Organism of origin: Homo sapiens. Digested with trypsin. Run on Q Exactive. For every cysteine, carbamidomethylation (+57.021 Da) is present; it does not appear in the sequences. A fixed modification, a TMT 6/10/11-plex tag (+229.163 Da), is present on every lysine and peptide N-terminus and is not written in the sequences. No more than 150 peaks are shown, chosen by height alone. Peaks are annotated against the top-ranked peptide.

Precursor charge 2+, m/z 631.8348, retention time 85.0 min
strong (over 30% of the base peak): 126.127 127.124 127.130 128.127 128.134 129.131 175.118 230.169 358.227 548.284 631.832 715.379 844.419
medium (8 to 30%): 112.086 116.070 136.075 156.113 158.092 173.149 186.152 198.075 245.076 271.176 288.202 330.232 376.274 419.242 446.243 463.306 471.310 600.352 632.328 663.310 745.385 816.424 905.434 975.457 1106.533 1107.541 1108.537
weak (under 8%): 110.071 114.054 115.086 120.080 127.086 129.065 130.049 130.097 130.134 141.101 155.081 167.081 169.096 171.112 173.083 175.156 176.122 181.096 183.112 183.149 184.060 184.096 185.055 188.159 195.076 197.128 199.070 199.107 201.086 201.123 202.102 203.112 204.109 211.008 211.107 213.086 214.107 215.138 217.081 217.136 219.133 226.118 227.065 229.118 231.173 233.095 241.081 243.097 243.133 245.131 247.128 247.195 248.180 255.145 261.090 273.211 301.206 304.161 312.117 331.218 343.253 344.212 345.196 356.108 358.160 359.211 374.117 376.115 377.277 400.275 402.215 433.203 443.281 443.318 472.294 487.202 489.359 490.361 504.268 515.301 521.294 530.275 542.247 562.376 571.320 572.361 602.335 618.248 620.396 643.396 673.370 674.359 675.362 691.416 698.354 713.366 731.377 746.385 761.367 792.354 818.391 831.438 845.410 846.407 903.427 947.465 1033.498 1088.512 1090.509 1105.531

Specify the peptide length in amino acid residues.
A total of 8 residues.

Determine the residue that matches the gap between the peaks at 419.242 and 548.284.
Peak-to-peak difference 129.042; matches glutamate (E), residue mass 129.043.

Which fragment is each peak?
175.118 (y1); 288.202 (y2); 419.242 (y3); 548.284 (y4); 663.310 (y5); 792.354 (y6); 905.434 (y7); 358.227 (b1); 471.310 (b2); 600.352 (b3); 715.379 (b4); 844.419 (b5); 975.457 (b6); 158.092 (y1-NH3); 271.176 (y2-NH3); 402.215 (y3-NH3); 530.275 (y4-H2O); 698.354 (b4-NH3); 330.232 (a1); 443.318 (a2); 572.361 (a3); 816.424 (a5); 947.465 (a6); 631.832 (precursor++); 356.108 (int(Q[Deamidated]DE-H2O)); 358.160 (int(LQ[Deamidated]D)); 374.117 (int(Q[Deamidated]DE)); 376.115 (int(DEM)); 487.202 (int(LQ[Deamidated]DE)); 112.086 (imm. R-NH3); 230.169 (whole tag); 126.127 (tag reporter); 127.124 (tag reporter); 127.130 (tag reporter); 128.127 (tag reporter); 128.134 (tag reporter); 129.131 (tag reporter); 130.134 (tag reporter); 176.122 (y1 13C); 231.173 (whole tag 13C); 632.328 (precursor++ 13C)

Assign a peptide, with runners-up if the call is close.
QLQ[Deamidated]DEMLR 99%